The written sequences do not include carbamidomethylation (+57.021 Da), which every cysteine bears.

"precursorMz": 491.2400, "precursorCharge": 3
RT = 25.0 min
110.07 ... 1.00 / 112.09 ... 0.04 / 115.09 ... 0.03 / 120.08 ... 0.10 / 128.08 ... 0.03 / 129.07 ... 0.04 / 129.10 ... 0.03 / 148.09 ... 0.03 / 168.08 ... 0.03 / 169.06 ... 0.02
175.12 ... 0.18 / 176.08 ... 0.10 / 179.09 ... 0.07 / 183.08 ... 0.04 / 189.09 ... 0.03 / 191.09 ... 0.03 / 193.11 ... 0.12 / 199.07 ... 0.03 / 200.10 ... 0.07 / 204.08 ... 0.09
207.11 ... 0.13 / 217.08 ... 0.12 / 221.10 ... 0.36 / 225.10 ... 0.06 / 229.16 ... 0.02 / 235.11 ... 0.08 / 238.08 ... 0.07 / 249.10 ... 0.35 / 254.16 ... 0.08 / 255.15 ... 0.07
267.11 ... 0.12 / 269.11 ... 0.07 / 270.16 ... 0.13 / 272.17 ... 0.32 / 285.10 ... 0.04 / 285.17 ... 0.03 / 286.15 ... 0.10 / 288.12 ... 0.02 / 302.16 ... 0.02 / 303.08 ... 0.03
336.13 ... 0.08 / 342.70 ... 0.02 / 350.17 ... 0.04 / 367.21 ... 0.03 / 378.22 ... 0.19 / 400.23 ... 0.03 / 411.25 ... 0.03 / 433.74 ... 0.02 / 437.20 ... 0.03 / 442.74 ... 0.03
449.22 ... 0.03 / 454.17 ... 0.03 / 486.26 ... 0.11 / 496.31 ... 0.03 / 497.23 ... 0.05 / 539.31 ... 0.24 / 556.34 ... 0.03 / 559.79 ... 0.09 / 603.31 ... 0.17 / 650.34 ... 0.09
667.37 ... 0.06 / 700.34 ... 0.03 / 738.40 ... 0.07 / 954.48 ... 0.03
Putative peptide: EHSFSEAQGARPR
Est. probability: 0.99
Next best: -
PTMs: none; Molecular formula: C61H94N22O21; Explained intensity: 71%; Precursor neutral mass: 1470.698 Da
Peak labels: 175.12 (y1), 272.17 (y2), 556.34 (y5), 342.70 (y6^2+), 378.22 (y7^2+), 442.74 (y8^2+), 486.26 (y9^2+), 559.79 (y10^2+), 603.31 (y11^2+), 267.11 (b2), 254.16 (y2-H2O), 255.15 (y2-NH3), 411.25 (y3-NH3), 539.31 (y5-NH3), 270.16 (y5-NH3^2+), 667.37 (y6-NH3), 738.40 (y7-NH3), 433.74 (y8-H2O^2+), 954.48 (y9-NH3), 249.10 (b2-H2O), 336.13 (b3-H2O), 129.07 (internal GA), 189.09 (internal SE-CO), 199.07 (internal SE-H2O), 200.10 (internal AQ), 207.11 (internal SF-CO), 217.08 (internal SE), 225.10 (internal HS), 235.11 (internal SF), 285.17 (internal GAR), 288.12 (internal SEA), 110.07 (H immonium), 112.09 (R-NH3 immonium), 120.08 (F immonium)

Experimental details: Source organism: Homo sapiens. Frag. method: HCD.